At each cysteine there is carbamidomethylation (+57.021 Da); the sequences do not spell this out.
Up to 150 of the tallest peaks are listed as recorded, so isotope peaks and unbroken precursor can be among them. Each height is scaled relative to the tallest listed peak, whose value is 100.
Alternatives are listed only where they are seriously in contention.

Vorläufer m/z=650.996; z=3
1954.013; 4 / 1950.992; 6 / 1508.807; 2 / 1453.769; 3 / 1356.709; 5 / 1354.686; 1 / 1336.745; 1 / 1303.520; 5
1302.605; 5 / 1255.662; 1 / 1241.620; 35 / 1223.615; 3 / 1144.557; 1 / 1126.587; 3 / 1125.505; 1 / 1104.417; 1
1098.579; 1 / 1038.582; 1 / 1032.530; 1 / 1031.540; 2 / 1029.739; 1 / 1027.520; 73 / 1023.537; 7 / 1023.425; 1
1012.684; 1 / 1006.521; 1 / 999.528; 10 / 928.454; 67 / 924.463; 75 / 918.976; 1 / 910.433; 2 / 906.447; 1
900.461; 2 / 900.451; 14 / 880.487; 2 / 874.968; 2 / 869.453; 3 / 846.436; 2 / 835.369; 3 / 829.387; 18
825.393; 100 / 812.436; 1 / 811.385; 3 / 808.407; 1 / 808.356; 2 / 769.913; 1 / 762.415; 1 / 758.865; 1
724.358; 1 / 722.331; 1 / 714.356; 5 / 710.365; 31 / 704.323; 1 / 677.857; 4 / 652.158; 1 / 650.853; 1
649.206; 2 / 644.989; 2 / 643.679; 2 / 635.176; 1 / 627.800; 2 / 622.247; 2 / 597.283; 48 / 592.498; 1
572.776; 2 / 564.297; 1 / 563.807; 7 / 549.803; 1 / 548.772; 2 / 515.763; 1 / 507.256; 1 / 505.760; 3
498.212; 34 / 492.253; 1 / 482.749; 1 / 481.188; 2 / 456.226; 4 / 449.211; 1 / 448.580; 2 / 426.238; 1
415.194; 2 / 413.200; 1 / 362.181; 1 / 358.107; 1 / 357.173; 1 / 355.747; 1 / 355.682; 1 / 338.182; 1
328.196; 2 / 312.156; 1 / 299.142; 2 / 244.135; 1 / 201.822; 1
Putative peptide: NTFHK[hydroxyisobutyryl]DVVVDLVCYR - 90%
PTMs: hydroxyisobutyrylation on K5 | Formula: C87H135N23O26S | Matched intensity: 83% | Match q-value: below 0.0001 | Residues the ladder does not order: T2-K5, Y14-R15
Matched peaks: y4^2 = 299.142; y2 = 338.182; y5^2 = 355.682; y6^2 = 413.200; b6^2 = 415.194; y3-NH3 = 481.188; y3 = 498.212; b8-NH3^2 = 505.760; b9^2 = 563.807; y4 = 597.283; precursor-H2O^3 = 644.989; b11^2 = 677.857; y5 = 710.365; b5 = 714.356; y6-NH3 = 808.356; b6-H2O = 811.385; y6 = 825.393; b6 = 829.387; a7 = 900.461; y7-H2O = 906.447; b7-H2O = 910.433; y14^2 = 918.976; y7 = 924.463; b7 = 928.454; a8 = 999.528; y8 = 1023.537; b8 = 1027.520; b9 = 1126.587; b10-H2O = 1223.615; b10 = 1241.620; b11 = 1354.686; b12 = 1453.769

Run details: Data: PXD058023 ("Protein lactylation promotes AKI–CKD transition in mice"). Organism of origin: Mus musculus. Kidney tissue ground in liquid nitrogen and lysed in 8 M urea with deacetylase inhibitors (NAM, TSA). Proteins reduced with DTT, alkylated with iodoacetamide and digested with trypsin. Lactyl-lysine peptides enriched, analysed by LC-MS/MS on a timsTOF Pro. The sample: material: kidney. The sample was digested using trypsin. Instrument used: timsTOF Pro. The peak lists were processed by MaxQuant, which moves fragments of known charge to their 1+ m/z.